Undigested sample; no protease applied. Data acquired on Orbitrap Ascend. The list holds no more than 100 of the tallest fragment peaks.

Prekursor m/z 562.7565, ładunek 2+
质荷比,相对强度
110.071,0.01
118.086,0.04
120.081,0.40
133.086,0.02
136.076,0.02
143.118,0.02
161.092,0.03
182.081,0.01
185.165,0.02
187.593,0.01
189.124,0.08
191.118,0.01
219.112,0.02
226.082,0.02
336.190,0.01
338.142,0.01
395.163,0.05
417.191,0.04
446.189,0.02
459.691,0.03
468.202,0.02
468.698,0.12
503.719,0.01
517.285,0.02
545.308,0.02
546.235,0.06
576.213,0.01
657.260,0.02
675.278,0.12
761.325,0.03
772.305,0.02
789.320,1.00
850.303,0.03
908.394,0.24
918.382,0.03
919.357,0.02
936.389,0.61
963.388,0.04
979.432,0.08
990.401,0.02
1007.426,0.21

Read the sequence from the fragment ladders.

A precursor at m/z 562.7565 with charge 2+ means a neutral mass of 1123.498 Da.

Beginning at water plus a proton (19.018), read the y ions from the C-terminus:
y1 118.086: +99.068 = V
y2 189.124: +71.038 = A
y3 336.190: +147.066 = F
Mass difference, last y ion to MH+: 788.32 = an unread stretch

With a proton (1.007) as the starting point, the b ladder from the N-terminus reads:
b 417.191: +416.184 = an unread stretch
b 546.235: +129.044 = E
b 675.278: +129.043 = E
b 789.320: +114.042 = N
b 936.389: +147.069 = F
b 1007.426: +71.037 = A
Gap between the last b ion and the whole peptide (MH+, less water): 99.07 = V

These steps get as far as [gap 416.184]EENFAV, leaving the gaps open.

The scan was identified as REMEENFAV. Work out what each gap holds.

416.184 = REM (calculated 416.184)
The peptide's calculated mass is 1123.497 Da.

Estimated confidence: 0.99
Peak assignments: 118.086 -> y1 | 120.081 -> Imm-F | 189.124 -> y2 | 191.118 -> int. FA-CO | 219.112 -> int. FA | 336.190 -> y3 | 338.142 -> b5^2 | 395.163 -> b6^2 | 417.191 -> b3 | 459.691 -> b7-H2O^2 | 468.698 -> b7^2 | 546.235 -> b4 | 657.260 -> b5-H2O | 675.278 -> b5 | 761.325 -> a6 | 789.320 -> b6 | 908.394 -> a7 | 918.382 -> b7-H2O | 919.357 -> b7-NH3 | 936.389 -> b7 | 979.432 -> a8 | 990.401 -> b8-NH3 | 1007.426 -> b8